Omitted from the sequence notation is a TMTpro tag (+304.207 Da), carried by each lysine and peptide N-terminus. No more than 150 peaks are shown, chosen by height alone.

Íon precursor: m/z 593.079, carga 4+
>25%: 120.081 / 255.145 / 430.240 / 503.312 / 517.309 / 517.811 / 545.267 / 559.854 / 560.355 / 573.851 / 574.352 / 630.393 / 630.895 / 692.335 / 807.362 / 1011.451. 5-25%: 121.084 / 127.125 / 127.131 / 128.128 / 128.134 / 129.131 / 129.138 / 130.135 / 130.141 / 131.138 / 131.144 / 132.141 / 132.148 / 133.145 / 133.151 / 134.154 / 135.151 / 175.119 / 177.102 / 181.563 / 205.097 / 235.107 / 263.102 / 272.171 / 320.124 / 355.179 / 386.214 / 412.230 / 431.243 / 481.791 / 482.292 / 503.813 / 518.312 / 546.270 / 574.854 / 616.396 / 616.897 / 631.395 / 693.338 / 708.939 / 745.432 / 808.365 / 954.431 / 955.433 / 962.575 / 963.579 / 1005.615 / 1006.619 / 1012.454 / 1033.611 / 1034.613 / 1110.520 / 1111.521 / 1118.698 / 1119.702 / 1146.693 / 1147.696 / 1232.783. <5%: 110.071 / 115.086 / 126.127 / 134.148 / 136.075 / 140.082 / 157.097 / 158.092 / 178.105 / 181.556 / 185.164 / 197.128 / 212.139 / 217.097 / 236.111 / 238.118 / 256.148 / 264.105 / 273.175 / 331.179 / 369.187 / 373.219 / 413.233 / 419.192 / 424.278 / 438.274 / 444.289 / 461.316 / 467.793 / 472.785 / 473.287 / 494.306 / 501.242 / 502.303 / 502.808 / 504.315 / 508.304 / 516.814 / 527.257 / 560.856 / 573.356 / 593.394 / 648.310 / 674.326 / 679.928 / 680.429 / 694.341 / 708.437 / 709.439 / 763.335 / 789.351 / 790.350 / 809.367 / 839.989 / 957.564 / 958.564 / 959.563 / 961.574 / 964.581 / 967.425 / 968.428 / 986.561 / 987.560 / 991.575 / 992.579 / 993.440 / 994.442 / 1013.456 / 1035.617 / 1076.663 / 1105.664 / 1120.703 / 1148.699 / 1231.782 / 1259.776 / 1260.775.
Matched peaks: y1 = 175.119, y2 = 272.171, y3 = 373.219, y4 = 430.240, y5 = 545.267, y6 = 692.335, y7 = 807.362, y8 = 954.431, y9 = 1011.451, y10 = 1110.520, b1 = 461.316, b5++ = 438.274, b6 = 962.575, b6++ = 481.791, b7 = 1033.611, b7++ = 517.309, b8 = 1146.693, b8++ = 573.851, b9 = 1259.776, b9++ = 630.393, b10++ = 679.928, b11++ = 708.437, y1-NH3 = 158.092, y2-NH3 = 255.145, y4-H2O = 412.230, y5-H2O = 527.257, y6-H2O = 674.326, y7-H2O = 789.351, y9-H2O = 993.440, b4-NH3 = 745.432, b6-H2O++ = 472.785, b7-H2O++ = 508.304, a7 = 1005.615, a8 = 1118.698, a9 = 1231.782, internal VG = 157.097, internal FG-CO = 177.102, internal FG = 205.097, internal FD-CO = 235.107, internal FD = 263.102, internal GFD = 320.124, internal VGFD = 419.192, imm(F) = 120.081, tag reporter = 126.127, tag reporter = 127.125, tag reporter = 127.131, tag reporter = 128.128, tag reporter = 128.134, tag reporter = 129.131, tag reporter = 129.138, tag reporter = 130.135, tag reporter = 130.141, tag reporter = 131.138, tag reporter = 131.144, tag reporter = 132.141, tag reporter = 132.148, tag reporter = 133.145, tag reporter = 133.151, tag reporter = 134.148, tag reporter = 134.154, tag reporter = 135.151, imm(F) isotope = 121.084, internal FG-CO isotope = 178.105, internal FD-CO isotope = 236.111, y2-NH3 isotope = 256.148, internal FD isotope = 264.105, y2 isotope = 273.175, y4-H2O isotope = 413.233, y4 isotope = 431.243, b6-H2O++ isotope = 473.287, b6++ isotope = 482.292, b7++ isotope = 517.811, b7++ 2nd isotope = 518.312, y5 isotope = 546.270, b8++ isotope = 574.352, b8++ 2nd isotope = 574.854, b9++ isotope = 630.895, b9++ 2nd isotope = 631.395, b10++ isotope = 680.429, y6 isotope = 693.338, y6 2nd isotope = 694.341, y7-H2O isotope = 790.350, y7 isotope = 808.365, y7 2nd isotope = 809.367, y8 isotope = 955.433, b6 isotope = 963.579, b6 2nd isotope = 964.581, y9-H2O isotope = 994.442, a7 isotope = 1006.619, y9 isotope = 1012.454, y9 2nd isotope = 1013.456, b7 isotope = 1034.613, b7 2nd isotope = 1035.617, y10 isotope = 1111.521, a8 isotope = 1119.702, a8 2nd isotope = 1120.703, b8 isotope = 1147.696, b8 2nd isotope = 1148.699, a9 isotope = 1232.783, b9 isotope = 1260.775
Ranking:
* RPFGISALIVGFDFDGTPR 99%
Chemical formula: C104[13C]7H170N26[15N]2O29
Calculated mass: 2368.2864 Da
Explained intensity: 83%
Species: Homo sapiens
Residues the ladder does not order: P2-I5

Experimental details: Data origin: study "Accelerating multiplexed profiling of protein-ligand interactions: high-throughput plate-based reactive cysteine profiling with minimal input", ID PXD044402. The specimen is from Homo sapiens. The study develops a plate-based, low-input, 18-plex TMT reactive cysteine profiling platform and uses it to screen electrophile libraries and covalent drugs for cysteine engagement in native human cell proteomes. Compound-treated lysates are labelled with a desthiobiotin iodoacetamide probe, multiplexed with TMT, enriched on streptavidin and analysed by LC-MS/MS. Sample details: strain: HEK293T; material: cell lysate; extract: DBIA-labelled cysteine peptides, streptavidin enrichment. The protease used was trypsin. Which instrument and fragmentation? Orbitrap Eclipse and HCD.